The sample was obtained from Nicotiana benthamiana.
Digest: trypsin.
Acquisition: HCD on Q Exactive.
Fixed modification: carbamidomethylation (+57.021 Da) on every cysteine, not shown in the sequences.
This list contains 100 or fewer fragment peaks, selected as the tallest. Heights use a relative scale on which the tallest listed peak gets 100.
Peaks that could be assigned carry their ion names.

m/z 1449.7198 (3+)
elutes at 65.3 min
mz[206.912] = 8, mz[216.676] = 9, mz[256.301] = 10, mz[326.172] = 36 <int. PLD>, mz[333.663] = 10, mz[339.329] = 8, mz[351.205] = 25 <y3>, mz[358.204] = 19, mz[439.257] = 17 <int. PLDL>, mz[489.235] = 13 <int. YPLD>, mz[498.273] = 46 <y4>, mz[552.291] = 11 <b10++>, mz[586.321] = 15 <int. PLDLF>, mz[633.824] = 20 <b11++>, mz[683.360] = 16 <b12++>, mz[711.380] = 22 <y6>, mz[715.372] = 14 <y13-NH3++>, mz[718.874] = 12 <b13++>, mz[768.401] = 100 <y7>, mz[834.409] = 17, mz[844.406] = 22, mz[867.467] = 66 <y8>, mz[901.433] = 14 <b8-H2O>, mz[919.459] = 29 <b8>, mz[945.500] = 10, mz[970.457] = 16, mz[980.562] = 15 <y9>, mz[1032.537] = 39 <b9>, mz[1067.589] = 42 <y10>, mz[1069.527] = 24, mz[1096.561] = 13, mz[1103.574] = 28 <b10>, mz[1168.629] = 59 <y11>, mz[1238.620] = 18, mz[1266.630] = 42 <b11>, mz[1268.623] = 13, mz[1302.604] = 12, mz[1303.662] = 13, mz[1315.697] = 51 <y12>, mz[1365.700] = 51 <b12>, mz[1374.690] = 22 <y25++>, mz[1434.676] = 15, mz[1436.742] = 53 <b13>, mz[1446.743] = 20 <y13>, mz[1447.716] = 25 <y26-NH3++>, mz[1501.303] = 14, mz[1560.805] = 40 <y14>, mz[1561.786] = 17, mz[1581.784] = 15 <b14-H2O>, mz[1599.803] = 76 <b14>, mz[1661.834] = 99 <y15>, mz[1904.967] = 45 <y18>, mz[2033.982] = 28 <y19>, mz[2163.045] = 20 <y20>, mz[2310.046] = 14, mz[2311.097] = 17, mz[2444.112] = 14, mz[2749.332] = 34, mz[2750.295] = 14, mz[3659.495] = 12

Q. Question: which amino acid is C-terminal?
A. That is lysine (K).

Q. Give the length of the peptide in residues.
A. 39 residues in total.

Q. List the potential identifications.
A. {"VVGEKDQYIAYVAYPLDLFEEGSVTNMFTSIVGNVFGFK": "99%"}

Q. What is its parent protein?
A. Ribulose bisphosphate carboxylase large chain (rbcL, Q3C1J4, Nicotiana sylvestris), residues 90 to 128; number of other genes with the same peptide: 1.

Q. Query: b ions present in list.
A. b8, b9, b10, b11, b12, b13 and b14.

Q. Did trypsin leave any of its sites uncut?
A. 1 (after K5).

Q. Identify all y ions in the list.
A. y3, y4, y6, y7, y8, y9, y10, y11, y12, y13, y14, y15, y18, y19, y20 and y25.